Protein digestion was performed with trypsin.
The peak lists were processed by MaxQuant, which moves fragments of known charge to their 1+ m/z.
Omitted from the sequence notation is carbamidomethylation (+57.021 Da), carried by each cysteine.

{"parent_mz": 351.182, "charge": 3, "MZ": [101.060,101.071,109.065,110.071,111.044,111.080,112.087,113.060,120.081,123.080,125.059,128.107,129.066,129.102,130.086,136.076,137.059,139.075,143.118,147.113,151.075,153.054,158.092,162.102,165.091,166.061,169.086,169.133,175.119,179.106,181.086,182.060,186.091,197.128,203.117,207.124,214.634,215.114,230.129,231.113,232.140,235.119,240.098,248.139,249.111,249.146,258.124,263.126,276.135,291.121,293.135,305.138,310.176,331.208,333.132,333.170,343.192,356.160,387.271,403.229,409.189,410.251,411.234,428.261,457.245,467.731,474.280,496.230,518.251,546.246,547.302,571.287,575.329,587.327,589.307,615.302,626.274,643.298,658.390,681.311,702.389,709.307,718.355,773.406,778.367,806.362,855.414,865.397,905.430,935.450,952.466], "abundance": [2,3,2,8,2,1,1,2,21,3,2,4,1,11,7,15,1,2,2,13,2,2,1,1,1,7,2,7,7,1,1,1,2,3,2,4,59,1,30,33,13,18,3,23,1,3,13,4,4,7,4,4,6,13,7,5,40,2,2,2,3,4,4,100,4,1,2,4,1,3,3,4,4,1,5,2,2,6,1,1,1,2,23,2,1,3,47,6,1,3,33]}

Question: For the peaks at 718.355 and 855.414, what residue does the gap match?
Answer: With a residue mass of 137.059, histidine (H) matches the gap of 137.059.

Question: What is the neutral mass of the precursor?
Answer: Taking the proton mass 1.00728 off the m/z and then multiplying by 3 gives 1050.524 Da.

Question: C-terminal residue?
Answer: K, lysine.

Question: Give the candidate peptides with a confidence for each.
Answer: VPHFNFYK (99%)

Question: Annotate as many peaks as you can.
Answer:
y1+	147.113
y2+	310.176
y3+	457.245
y4+	571.287
y5+	718.355
y6+	855.414
y7+	952.466
b2+	197.128
b7+	905.430
y1-H2O+	129.102
y1-NH3+	130.086
a2+	169.133
int(FNF)	409.189
int(PHFN)	496.230
int(HFNF)	546.246
int(PHFNF)	643.298
int(PHFNFY)	806.362
imm(H)	110.071
imm(F)	120.081
imm(Y)	136.076

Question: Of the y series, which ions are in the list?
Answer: y1, y2, y3, y4, y5, y6 and y7.

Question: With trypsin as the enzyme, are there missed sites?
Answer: Missed sites: 0.

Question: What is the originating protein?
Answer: Thioredoxin-like protein CDSP32, chloroplastic (LOC104220822, A0A1U7VUN9, Nicotiana sylvestris), residues 143 to 150; it is shared, with other genes numbering 1.